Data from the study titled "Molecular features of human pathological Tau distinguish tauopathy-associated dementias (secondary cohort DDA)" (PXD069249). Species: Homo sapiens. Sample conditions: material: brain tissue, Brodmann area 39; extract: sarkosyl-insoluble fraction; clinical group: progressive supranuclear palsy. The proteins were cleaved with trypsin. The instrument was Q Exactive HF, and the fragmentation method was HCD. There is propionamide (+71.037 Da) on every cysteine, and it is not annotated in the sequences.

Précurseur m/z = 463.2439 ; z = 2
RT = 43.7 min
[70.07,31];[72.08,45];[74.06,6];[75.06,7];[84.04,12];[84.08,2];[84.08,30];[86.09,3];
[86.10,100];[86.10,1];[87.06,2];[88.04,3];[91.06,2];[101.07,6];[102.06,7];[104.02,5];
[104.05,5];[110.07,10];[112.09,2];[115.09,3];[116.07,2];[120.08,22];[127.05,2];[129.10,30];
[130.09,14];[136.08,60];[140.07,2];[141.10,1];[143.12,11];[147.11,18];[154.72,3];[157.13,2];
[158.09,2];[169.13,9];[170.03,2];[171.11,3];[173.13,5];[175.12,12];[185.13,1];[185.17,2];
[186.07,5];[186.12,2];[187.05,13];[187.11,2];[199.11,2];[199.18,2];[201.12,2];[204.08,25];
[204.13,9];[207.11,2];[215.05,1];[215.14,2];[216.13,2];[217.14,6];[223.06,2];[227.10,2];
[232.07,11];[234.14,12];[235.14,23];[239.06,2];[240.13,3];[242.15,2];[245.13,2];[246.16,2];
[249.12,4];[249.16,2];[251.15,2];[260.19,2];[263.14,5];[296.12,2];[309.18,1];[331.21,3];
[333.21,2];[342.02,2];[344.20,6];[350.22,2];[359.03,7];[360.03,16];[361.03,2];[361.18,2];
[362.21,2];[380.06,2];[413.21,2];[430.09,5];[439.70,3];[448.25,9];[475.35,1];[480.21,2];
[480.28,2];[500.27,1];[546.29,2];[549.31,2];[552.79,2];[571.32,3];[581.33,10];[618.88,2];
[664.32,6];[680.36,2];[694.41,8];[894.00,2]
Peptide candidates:
1) GCLTFVSK: 0.99
Modified residues: only the fixed ones; Mass error: -0.7 ppm; Explained intensity: 46%; Backbone bonds with an ion: 6 of 7; From protein: Actin-related protein 2/3 complex subunit 1A (ARPC1A, Q92747); Neutral mass: 924.473 Da
Peak identities: 86.10 imm. L/I; 72.08 imm. V; 84.08 imm. K-NH3; 129.10 y_1-H2O; 204.08 a_2; 120.08 imm. F; 147.11 y_1; 130.09 y_1-NH3; 234.14 y_2; 232.07 b_2; 581.33 y_5; 694.41 y_6; 74.06 imm. T; 344.20 internal LTF-H2O; 333.21 y_3; 480.28 y_4; 216.13 y_2-H2O; 362.21 internal LTF